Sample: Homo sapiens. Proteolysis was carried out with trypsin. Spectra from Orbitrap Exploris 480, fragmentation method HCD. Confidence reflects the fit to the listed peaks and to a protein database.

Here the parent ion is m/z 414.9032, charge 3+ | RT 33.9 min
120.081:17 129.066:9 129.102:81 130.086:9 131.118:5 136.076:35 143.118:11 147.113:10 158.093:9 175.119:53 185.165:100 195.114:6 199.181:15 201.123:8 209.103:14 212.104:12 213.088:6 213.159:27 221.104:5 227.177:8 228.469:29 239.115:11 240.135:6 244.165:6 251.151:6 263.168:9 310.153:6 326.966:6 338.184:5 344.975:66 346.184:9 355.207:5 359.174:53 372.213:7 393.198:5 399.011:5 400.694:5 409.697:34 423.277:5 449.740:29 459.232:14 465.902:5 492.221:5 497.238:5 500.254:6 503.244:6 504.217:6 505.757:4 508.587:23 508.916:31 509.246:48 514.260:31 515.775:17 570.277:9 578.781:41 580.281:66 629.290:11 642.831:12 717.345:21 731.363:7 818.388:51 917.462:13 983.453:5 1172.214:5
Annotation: 175.119 [y_1 +R]; 346.184 [y_3 +GN]; 509.246 [y_4 +Y]; 580.281 [y_5 +A]; 717.345 [y_6 +H]; 359.174 [y_6^2+]; 818.388 [y_7 +T]; 409.697 [y_7^2+]; 917.462 [y_8 +V]; 459.232 [y_8^2+]; 515.775 [y_9^2+ +I]; 213.159 [b_2 +VI]; 158.093 [y_1-NH3]; 492.221 [y_4-NH3]; 400.694 [y_7-H2O^2+]; 185.165 [a_2]; 199.181 [int(II-CO)]; 201.123 [int(VT)]; 209.103 [int(HA)]; 221.104 [int(TH-H2O)]; 227.177 [int(II)]; 239.115 [int(TH)]; 310.153 [int(THA)]; 338.184 [int(VTH)]; 136.076 [imm(Y)]
Candidate: VIIVTHAYGNR
Estimated probability: 0.99
Close rivals: nothing close
Mods: none
Monoisotopic mass: 1241.6881 Da
Mass error: -0.2 ppm
Share of listed intensity explained: 53%
Bonds covered: 8 of 10
Protein: Phosphatidylinositol N-acetylglucosaminyltransferase subunit A (PIGA, P37287)
Location: 67-77
Taxon: Homo sapiens